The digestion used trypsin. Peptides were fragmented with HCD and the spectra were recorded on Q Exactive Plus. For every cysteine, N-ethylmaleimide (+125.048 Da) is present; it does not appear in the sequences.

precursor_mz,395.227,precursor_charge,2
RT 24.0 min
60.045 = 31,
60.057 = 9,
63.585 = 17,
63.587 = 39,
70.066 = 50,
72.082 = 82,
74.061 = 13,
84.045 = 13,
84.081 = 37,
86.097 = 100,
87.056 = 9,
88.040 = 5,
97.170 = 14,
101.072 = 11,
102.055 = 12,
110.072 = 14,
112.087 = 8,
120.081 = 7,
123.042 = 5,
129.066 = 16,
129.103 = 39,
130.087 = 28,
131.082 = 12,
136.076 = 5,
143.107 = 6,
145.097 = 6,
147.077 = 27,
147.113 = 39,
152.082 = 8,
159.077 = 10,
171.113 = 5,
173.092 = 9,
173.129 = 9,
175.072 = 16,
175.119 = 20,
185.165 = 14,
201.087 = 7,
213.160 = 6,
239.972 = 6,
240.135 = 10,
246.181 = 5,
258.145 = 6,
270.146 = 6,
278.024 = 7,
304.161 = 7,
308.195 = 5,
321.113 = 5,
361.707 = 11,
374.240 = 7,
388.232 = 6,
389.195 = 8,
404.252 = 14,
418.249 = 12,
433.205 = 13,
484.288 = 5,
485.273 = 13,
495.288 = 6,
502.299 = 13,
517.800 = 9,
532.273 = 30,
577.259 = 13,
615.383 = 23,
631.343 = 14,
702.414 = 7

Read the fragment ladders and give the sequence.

The uncharged mass of the precursor at m/z 395.227 (2+) is 788.439 Da.

y series, read from the C-terminus, starting from water plus a proton (19.018):
y1 147.113: +128.095 = K
y2 246.181: +99.068 = V
y3 374.240: +128.059 = Q
y4 502.299: +128.059 = Q
y5 615.383: +113.084 = L/I
y6 702.414: +87.031 = S
From the last y ion up to MH+: 87.03 = S

For the matched peptide, SSLQQVK, the calculated mass is 788.439 Da. The mass differences alone cannot distinguish L from I.

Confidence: 0.99
Explained peaks:
immonium L/I: 86.097
immonium V: 72.082
y1: 147.113
y1-H2O: 129.103
immonium K-NH3: 84.081
a1: 60.045
y1-NH3: 130.087
a2: 147.077
y5: 615.383
b2: 175.072
immonium Q-NH3: 84.045
y4-NH3: 485.273
y4: 502.299
immonium Q: 101.072
y6: 702.414
y3: 374.240
b3-H2O: 270.146
y4-H2O: 484.288
y5++: 308.195
y2: 246.181